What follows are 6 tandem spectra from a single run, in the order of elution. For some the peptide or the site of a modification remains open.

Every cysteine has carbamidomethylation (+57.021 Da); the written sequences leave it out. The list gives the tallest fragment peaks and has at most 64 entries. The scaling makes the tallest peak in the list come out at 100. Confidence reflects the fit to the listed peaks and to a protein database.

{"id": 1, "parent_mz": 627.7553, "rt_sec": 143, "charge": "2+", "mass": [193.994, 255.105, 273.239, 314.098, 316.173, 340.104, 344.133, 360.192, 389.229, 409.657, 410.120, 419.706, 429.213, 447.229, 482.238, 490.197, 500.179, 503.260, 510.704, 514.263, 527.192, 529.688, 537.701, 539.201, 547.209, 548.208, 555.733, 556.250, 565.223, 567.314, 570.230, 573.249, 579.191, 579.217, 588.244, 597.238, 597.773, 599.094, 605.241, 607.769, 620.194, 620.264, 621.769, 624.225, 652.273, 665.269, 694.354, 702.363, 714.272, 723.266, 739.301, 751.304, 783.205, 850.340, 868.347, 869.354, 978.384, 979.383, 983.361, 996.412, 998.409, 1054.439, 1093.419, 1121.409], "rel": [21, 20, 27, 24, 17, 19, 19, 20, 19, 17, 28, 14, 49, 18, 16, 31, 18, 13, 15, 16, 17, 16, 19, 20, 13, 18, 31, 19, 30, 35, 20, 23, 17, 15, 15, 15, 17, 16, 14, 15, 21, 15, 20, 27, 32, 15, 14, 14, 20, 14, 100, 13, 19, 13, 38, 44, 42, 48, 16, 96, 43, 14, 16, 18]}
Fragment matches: -
Matches: none found

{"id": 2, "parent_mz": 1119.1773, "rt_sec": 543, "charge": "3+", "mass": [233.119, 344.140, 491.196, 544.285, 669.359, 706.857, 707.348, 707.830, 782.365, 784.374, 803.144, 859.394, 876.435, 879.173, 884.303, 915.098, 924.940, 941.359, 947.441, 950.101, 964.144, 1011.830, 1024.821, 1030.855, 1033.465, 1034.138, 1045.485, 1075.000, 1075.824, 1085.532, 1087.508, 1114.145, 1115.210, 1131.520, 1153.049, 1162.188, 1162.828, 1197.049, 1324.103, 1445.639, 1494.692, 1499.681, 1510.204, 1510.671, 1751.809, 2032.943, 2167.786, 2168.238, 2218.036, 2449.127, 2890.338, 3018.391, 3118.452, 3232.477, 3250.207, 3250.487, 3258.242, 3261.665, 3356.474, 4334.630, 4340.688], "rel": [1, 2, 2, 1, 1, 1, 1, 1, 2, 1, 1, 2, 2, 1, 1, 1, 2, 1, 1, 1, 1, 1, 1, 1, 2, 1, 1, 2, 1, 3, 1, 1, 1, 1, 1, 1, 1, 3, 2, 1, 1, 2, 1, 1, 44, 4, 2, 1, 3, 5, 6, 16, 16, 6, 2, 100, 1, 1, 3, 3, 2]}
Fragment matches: -
Matches: not identified

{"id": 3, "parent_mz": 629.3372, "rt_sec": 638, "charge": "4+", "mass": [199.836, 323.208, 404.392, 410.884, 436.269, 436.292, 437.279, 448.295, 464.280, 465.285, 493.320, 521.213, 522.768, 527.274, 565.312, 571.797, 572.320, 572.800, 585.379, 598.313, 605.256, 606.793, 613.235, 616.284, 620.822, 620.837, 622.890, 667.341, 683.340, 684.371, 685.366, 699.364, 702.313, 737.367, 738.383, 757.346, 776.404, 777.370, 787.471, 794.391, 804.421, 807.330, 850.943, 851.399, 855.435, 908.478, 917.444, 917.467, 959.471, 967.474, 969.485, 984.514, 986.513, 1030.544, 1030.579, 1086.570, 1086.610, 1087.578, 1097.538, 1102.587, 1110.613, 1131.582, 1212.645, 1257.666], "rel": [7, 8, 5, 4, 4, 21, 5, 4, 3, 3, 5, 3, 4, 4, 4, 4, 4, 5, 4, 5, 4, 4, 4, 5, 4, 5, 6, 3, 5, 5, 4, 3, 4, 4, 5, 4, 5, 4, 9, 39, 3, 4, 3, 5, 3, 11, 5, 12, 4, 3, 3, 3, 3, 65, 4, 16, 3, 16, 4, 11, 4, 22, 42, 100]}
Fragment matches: -
Matches: unidentified

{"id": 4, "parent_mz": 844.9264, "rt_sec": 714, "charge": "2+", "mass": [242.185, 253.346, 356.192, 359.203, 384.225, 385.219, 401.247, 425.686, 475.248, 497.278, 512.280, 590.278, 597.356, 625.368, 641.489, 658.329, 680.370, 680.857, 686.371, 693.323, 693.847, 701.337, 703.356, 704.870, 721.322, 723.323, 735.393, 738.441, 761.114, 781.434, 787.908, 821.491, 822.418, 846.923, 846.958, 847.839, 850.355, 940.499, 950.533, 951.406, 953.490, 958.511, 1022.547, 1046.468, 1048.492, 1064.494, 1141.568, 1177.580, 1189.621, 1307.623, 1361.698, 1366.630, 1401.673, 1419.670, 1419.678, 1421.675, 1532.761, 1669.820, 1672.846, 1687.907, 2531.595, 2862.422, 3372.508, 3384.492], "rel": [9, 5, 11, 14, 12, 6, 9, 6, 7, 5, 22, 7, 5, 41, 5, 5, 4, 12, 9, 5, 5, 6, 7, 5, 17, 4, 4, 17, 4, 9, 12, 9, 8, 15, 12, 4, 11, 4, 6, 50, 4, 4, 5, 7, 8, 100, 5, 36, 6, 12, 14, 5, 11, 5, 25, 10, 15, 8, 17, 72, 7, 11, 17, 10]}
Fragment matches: -
Matches: no peptide assigned

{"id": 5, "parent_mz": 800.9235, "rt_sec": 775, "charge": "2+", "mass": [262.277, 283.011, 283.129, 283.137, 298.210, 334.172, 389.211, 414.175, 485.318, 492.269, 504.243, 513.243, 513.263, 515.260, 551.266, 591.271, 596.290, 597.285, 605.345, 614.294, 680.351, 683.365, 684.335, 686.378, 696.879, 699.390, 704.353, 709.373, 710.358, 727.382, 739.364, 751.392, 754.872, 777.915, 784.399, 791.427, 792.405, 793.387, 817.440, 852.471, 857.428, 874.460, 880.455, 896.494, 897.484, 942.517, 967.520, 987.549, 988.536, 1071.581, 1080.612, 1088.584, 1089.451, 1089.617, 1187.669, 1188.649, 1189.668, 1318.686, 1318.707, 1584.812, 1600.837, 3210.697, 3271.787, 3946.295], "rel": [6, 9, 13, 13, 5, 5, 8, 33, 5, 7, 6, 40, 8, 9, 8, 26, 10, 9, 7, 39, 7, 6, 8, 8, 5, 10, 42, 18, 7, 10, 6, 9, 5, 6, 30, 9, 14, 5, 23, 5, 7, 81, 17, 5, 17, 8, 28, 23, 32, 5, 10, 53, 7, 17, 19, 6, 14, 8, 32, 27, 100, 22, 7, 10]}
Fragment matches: -
Matches: unassigned

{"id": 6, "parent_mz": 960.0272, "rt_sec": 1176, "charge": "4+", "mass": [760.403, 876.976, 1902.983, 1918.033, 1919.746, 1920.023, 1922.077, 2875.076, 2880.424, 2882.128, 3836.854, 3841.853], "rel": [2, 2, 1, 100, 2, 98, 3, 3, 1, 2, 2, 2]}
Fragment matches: -
Matches: unassigned

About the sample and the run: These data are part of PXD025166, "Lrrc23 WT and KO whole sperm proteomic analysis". Sample: Mus musculus. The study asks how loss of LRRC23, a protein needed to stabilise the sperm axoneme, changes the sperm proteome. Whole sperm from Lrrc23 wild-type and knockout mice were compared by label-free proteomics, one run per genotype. Sample conditions: material: sperm; genotype: wild type; extract: urea lysate, trypsin digest. The proteins underwent trypsin digestion. Run on timsTOF Pro.